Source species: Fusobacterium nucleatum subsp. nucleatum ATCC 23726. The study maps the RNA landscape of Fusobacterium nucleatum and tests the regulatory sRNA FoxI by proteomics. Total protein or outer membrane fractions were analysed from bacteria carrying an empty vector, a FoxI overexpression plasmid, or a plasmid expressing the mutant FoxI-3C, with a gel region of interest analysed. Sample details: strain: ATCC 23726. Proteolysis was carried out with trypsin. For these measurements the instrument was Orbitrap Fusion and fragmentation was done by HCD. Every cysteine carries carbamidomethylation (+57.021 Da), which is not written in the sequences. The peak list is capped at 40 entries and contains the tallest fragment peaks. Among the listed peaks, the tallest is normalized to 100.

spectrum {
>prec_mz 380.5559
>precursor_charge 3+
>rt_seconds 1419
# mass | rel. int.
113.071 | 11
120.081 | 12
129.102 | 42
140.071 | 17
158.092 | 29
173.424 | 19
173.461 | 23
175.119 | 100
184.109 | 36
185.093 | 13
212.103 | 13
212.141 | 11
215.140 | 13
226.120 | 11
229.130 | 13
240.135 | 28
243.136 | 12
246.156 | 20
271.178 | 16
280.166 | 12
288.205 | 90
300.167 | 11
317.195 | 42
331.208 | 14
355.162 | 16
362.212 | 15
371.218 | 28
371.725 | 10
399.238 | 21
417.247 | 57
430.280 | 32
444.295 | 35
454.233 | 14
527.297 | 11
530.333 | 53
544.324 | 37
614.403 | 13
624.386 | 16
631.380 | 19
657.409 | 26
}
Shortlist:
  [Delta:H(2)C(2)]-VNDKLNLAAR	probable
Modified residues: an acetaldehyde adduct on the N-terminus
Intensity explained: 37%
Bond coverage: 8 of 9
Protein match: Outer membrane protein transport protein, Ompp1/FadL/TodX family (HMPREF0397_0080, D5RA45)
Protein positions: 275-284
Protein's organism: Fusobacterium nucleatum
Order not fixed by the main ion series: V1-N2
Explained peaks: y1 at 175.119 | y2 at 246.156 | y3 at 317.195 | y4 at 430.280 | y5 at 544.324 | y6 at 657.409 | b2 at 240.135 | b3 at 355.162 | y1-NH3 at 158.092 | y2-NH3 at 229.130 | y3-NH3 at 300.167 | y5-NH3 at 527.297 | a2 at 212.141